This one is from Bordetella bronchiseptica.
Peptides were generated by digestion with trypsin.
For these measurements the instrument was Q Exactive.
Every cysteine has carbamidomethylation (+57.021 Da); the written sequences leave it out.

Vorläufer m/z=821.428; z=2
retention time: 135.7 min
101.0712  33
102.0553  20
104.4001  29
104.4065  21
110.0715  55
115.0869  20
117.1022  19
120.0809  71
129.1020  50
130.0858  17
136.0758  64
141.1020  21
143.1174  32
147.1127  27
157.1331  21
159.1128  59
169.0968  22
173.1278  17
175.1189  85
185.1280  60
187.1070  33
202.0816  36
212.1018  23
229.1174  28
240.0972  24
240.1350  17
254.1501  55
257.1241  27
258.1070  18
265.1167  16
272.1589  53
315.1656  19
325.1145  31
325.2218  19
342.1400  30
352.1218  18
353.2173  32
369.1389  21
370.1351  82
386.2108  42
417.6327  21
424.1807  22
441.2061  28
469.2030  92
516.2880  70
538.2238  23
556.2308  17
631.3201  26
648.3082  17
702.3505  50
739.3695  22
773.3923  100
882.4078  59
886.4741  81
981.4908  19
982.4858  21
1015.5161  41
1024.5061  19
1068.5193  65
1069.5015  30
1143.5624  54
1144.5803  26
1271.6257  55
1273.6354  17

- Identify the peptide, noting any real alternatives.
  IASVQQEIAADAQAAR
Estimated probability: 0.99
Competing matches: none

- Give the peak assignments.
  - 175.1189: y_1
- 516.2880: y_5
- 631.3201: y_6
- 702.3505: y_7
- 773.3923: y_8
- 886.4741: y_9
- 1015.5161: y_10
- 1143.5624: y_11
- 1271.6257: y_12
- 185.1280: b_2
- 272.1589: b_3
- 254.1501: b_3-H2O
- 353.2173: b_4-H2O
- 739.3695: b_7-NH3
- 157.1331: a_2
- 258.1070: internal-AAD
- 315.1656: internal-SVQ
- 101.0712: immonium Q
- 102.0553: immonium E

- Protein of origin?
  ABC transporter, ATP-binding protein YheS (L490_1987, A0ABR4RCH1), residues 66 to 81.

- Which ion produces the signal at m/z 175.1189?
  That's y_1 at m/z 175.1189, in other words the last residue (R), charge 1+.

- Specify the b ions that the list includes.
  b2 and b3.